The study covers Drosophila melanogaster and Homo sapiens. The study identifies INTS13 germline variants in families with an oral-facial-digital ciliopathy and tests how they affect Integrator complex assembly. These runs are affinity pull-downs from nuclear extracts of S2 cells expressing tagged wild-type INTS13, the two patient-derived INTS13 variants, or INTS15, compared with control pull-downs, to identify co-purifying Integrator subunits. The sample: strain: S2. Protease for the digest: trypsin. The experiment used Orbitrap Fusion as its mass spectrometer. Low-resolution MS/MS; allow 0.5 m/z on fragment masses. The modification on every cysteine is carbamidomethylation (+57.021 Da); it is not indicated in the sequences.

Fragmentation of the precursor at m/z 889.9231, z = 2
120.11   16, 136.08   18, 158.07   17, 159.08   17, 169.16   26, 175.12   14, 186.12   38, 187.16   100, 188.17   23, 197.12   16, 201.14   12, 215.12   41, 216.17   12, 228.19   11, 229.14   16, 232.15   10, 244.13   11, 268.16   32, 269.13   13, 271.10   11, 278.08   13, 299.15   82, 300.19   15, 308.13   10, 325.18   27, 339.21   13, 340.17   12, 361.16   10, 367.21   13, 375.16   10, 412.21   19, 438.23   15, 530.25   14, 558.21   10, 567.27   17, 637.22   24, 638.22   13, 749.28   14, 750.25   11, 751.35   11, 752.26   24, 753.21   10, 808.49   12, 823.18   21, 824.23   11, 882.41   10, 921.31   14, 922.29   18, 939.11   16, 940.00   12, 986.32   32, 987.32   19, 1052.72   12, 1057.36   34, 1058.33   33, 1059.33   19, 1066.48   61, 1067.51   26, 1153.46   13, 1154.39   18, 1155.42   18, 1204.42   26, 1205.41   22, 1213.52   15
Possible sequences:
#1 NALLYFAYADFEEGR	99%
Matched intensity: 37%
Bonds covered: 12 of 14
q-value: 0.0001
Neutral mass: 1777.832 Da
Order taken from the database: N1-A2, F11-E12
Explained peaks: F immonium 120.11 | Y immonium 136.08 | a2 or y1-17 158.07 | y1 175.12 | b2 186.12 | y2 232.15 | a3 271.10 | b3 299.15 | y3 361.16 | b4 412.21 | b5-17 558.21 | y5 637.22 | y5 isotope 638.22 | y6 752.26 | y6 isotope 753.21 | y7 823.18 | y7 isotope 824.23 | y8 986.32 | y8 isotope 987.32 | y9 1057.36 | y10 1204.42 | y10 isotope 1205.41